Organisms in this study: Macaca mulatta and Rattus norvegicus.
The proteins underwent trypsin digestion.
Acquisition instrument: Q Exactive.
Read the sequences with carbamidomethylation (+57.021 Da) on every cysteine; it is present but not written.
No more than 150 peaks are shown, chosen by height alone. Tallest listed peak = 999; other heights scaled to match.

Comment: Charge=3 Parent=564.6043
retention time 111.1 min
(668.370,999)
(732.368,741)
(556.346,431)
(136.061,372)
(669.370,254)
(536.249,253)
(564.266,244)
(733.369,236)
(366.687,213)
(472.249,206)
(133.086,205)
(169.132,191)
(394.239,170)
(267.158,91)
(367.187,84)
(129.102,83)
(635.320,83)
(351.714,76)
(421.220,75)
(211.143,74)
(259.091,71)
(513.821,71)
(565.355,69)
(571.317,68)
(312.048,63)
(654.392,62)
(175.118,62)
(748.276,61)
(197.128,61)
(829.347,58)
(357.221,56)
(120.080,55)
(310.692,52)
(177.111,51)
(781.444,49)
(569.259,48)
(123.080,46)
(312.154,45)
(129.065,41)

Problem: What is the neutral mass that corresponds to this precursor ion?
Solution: A neutral mass of 1690.791 Da follows from (m/z − 1.00728) × 3.

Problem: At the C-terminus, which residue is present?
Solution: Arginine, written R.

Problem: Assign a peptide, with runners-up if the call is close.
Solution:
  GAEEMETVIPVDVM[Oxidation]R - 99%

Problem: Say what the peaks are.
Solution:
175.118: y1
421.220: y3
536.249: y4
635.320: y5
732.368: y6
366.687: y6++
129.065: b2
748.276: b7
357.221: y3-CH4SO
472.249: y4-CH4SO
571.317: y5-CH4SO
668.370: y6-CH4SO
829.347: b8-H2O
312.154: int. PVD
367.187: y6++ iso1
669.370: y6-CH4SO iso1
733.369: y6 iso1